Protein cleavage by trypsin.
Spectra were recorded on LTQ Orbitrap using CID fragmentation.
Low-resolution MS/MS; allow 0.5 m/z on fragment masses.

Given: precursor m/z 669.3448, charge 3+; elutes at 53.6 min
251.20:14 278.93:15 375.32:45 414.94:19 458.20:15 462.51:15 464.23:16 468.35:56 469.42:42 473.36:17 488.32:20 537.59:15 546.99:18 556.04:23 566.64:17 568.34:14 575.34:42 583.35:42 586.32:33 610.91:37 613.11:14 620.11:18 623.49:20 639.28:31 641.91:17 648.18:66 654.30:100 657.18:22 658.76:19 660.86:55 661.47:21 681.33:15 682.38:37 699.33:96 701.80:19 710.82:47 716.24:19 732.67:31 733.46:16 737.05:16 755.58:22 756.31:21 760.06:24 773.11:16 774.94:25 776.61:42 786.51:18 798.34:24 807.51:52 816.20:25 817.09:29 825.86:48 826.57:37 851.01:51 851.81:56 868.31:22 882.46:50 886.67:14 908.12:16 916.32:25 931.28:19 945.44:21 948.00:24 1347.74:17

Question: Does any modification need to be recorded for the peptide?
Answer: None.

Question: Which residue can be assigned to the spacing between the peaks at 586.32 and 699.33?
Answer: Measured gap 113.01 versus residue mass 113.08: a match to leucine or isoleucine (L/I).

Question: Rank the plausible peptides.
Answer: {"SQELQISAGFQELSLAER": "99%"}

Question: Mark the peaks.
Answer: y3 375.32, b4 458.20, y8++ 473.36, y4 488.32, y9++ 546.99, b5-H2O 568.34, y5 575.34, b5 586.32, y11++ 610.91, y12++ 654.30, b6-H2O 681.33, b6-NH3 682.38, b6 699.33, y13++ 710.82, b13++ 716.24, b14++ 760.06, y14++ 774.94, b7 786.51, b15-H2O++ 807.51, b16++ 851.81, y8 945.44

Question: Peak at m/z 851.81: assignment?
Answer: The peak at m/z 851.81 belongs to b16++, i.e. the first 16 residues (SQELQISAGFQELSLA), charge 2+.

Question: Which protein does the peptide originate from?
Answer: Piwi-like protein 1 (Piwil1, Q9JMB7), residues 63 to 80.

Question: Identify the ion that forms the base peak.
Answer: m/z 654.30 is due to y12++, that is, the last 12 residues (SAGFQELSLAER), charge 2+.

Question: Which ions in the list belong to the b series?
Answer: b4, b5, b6, b7, b13, b14 and b16.